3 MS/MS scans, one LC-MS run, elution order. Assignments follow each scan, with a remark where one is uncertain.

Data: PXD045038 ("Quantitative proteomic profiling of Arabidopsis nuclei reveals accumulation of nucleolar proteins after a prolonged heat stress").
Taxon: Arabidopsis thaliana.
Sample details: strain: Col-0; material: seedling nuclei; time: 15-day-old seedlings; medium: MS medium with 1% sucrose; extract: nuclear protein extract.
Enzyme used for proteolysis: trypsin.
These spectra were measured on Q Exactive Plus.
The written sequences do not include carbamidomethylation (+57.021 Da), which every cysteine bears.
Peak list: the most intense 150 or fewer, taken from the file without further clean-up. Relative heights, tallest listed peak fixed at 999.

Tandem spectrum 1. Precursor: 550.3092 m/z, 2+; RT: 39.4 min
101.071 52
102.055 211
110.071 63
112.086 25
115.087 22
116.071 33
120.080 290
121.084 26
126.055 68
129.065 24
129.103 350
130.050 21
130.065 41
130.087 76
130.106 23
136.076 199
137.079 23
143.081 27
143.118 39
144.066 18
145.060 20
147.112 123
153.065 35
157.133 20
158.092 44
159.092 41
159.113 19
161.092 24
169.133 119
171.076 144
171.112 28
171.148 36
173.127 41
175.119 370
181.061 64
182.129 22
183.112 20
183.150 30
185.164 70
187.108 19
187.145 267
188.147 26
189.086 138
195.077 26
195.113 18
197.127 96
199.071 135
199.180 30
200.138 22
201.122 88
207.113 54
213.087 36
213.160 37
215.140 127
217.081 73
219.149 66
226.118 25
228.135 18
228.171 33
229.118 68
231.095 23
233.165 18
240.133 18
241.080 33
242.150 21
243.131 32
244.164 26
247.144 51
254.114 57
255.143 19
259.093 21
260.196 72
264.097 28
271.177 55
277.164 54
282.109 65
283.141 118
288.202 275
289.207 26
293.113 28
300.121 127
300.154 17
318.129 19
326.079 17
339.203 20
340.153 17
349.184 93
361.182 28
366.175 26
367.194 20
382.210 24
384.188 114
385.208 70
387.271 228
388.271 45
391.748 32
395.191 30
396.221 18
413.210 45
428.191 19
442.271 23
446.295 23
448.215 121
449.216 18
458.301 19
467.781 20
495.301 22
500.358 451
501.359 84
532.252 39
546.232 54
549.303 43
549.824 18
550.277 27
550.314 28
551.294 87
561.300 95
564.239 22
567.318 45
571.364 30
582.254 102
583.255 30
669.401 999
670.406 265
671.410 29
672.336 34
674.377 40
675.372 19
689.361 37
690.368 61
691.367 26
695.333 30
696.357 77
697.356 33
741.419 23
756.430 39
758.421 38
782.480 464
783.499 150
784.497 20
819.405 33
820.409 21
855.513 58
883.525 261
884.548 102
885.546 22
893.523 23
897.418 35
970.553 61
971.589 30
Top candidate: no peptide assigned

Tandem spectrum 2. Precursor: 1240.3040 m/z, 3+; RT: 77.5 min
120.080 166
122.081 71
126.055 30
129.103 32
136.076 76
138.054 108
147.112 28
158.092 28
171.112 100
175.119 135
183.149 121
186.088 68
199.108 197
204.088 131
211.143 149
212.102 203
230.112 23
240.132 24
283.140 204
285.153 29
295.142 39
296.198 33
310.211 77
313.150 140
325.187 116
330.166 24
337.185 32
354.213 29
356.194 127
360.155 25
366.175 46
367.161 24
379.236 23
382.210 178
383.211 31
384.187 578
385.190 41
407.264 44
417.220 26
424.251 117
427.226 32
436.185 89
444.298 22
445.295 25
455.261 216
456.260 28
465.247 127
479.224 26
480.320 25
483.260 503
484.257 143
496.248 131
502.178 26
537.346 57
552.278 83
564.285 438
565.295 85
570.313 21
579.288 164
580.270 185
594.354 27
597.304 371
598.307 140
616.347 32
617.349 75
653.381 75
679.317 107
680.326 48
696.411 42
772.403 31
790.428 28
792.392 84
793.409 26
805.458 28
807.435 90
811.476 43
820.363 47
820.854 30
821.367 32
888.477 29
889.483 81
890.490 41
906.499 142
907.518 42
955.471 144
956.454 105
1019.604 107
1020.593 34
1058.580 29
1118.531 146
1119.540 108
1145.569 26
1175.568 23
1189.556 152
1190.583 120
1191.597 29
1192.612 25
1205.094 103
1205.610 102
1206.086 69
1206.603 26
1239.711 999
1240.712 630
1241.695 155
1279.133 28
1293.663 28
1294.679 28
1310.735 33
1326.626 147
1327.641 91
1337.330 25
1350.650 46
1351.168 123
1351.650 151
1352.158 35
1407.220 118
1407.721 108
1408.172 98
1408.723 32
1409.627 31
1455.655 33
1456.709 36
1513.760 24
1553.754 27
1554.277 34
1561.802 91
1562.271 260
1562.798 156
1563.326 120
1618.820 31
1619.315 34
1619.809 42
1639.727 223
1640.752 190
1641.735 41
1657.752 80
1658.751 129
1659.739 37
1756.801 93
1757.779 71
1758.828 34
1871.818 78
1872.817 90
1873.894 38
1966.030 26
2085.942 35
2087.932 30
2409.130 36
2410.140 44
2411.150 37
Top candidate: unassigned

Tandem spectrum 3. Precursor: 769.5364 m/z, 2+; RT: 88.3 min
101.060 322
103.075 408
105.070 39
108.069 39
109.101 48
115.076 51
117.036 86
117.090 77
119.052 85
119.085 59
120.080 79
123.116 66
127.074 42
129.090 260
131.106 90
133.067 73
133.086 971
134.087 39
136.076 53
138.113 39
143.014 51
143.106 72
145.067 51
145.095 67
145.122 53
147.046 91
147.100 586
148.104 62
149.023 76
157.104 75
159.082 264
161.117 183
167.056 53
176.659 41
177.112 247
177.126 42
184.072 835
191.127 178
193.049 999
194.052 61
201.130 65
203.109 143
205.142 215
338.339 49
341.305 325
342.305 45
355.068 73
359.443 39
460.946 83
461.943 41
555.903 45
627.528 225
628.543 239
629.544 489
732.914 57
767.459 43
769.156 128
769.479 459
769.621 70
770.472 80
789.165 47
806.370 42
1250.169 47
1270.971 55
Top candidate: no peptide assigned